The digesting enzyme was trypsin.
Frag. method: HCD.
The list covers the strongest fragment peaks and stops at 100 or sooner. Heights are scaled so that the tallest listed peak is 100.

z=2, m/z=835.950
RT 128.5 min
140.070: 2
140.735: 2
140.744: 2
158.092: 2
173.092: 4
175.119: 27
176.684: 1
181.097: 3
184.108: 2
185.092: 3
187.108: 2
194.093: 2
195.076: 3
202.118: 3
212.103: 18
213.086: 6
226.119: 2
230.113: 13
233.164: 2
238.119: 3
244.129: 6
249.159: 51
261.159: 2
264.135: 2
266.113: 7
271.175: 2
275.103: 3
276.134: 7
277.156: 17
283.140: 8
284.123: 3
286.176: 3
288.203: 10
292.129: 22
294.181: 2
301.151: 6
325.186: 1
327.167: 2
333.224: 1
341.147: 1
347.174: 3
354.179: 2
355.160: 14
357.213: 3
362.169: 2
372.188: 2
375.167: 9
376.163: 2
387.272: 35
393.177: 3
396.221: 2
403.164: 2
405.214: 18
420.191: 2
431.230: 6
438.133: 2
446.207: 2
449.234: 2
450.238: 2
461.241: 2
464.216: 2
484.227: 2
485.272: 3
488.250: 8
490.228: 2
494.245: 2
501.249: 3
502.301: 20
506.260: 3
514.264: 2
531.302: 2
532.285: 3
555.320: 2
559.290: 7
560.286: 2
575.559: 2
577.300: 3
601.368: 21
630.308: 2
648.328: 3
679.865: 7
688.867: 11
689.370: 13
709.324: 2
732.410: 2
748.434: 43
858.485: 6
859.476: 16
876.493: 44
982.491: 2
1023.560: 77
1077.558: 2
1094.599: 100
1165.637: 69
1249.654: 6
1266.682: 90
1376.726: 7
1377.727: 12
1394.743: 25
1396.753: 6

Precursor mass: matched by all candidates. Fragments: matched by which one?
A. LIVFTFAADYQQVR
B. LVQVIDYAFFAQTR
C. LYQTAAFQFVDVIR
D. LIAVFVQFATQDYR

C (LYQTAAFQFVDVIR). The b and y ions that match come to 1 for A, 1 for B, 17 for C and 1 for D.

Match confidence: 99%
Peaks accounted for: 175.119 -> y1; 288.203 -> y2; 387.272 -> y3; 502.301 -> y4; 601.368 -> y5; 748.434 -> y6; 876.493 -> y7; 1023.560 -> y8; 1094.599 -> y9; 1165.637 -> y10; 1266.682 -> y11; 1394.743 -> y12; 277.156 -> b2; 405.214 -> b3; 506.260 -> b4; 577.300 -> b5; 648.328 -> b6; 158.092 -> y1-NH3; 271.175 -> y2-NH3; 485.272 -> y4-NH3; 858.485 -> y7-H2O; 1249.654 -> y11-NH3; 1376.726 -> y12-H2O; 1377.727 -> y12-NH3; 688.867 -> y12-H2O++; 488.250 -> b4-H2O; 559.290 -> b5-H2O; 249.159 -> a2; 173.092 -> int TA; 202.118 -> int QT-CO; 212.103 -> int QT-H2O; 226.119 -> int TAA-H2O; 230.113 -> int QT; 244.129 -> int TAA; 264.135 -> int YQ-CO; 276.134 -> int FQ; 283.140 -> int QTA-H2O; 292.129 -> int YQ; 301.151 -> int QTA; 347.174 -> int AFQ; 362.169 -> int FVD; 372.188 -> int QTAA; 375.167 -> int YQT-H2O; 393.177 -> int YQT; 461.241 -> int FVDV; 464.216 -> int YQTA; 490.228 -> int QFVD; 689.370 -> y12-H2O++ isotope